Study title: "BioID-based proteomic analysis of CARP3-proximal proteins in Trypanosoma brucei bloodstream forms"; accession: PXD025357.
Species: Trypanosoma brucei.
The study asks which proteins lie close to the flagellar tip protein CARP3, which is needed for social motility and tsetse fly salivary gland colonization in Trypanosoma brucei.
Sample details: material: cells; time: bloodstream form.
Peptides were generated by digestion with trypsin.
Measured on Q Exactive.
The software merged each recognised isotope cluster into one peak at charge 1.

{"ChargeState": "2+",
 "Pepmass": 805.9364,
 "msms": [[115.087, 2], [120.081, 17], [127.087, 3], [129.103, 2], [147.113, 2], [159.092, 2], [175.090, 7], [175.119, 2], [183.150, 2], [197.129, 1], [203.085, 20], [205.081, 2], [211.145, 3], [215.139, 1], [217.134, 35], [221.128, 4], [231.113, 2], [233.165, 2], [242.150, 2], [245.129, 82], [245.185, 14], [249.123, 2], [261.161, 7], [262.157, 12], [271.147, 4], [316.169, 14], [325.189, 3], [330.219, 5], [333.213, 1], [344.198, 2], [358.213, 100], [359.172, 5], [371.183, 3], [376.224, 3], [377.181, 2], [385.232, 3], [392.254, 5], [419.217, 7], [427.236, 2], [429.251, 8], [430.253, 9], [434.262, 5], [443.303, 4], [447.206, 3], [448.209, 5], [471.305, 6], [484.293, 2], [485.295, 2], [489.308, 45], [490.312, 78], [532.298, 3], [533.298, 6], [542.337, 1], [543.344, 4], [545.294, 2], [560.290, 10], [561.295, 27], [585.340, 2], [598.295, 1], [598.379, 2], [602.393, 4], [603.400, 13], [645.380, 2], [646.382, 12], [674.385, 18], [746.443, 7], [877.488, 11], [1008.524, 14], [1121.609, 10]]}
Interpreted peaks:
147.113 y1 +K
333.213 y3 +SV
434.262 y4 +T
746.443 y7 +AIQ
877.488 y8 +M
1008.524 y9 +M
1121.609 y10 +L
377.181 b4
129.103 y1-H2O
545.294 y5-NH3
359.172 b4-H2O
585.340 b6-H2O
120.081 F immonium
Sequence: GAFTLLMMAIQTSVK
Est. probability: 99%
PTMs: none
Calculated monoisotopic mass: 1609.8572 Da
Mass error: +0.7 ppm
Intensity explained: 11%
Bonds covered: 8 of 14
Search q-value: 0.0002
Protein: fructose-bisphosphatase (Tb09.211.0540, Q38EA4)
Protein positions: 25-39
Organism: Trypanosoma brucei
Neutral mass: 1609.858 Da